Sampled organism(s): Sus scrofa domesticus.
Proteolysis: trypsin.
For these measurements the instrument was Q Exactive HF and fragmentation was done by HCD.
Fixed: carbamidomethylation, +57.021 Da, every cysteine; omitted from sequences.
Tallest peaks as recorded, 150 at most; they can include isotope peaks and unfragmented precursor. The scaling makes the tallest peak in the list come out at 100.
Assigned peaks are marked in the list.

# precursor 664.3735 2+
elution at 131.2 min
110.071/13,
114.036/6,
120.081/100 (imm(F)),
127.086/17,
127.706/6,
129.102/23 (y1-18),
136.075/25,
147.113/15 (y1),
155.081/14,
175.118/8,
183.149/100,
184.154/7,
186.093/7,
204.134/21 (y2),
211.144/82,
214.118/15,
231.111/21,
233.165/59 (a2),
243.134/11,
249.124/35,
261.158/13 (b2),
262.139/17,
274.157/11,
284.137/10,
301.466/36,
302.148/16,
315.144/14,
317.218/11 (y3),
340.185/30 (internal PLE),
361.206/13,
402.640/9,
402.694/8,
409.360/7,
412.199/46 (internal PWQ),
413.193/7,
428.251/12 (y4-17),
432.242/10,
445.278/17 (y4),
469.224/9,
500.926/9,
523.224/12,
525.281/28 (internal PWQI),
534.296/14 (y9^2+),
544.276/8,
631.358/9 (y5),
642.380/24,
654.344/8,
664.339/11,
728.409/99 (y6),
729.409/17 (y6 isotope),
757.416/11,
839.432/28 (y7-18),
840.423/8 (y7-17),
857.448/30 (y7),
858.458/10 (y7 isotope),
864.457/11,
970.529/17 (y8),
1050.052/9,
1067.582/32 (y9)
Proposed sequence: FLPLEPWQIGK (confidence 0.99)
Mods: none
Theoretical neutral mass: 1326.7336 Da
Mass error: -0.9 ppm
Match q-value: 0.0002
From protein: D-dopachrome decarboxylase (DDT, A0A8W4FG18)
Location: 100-110
Species: Sus scrofa
Precursor neutral mass: 1326.732 Da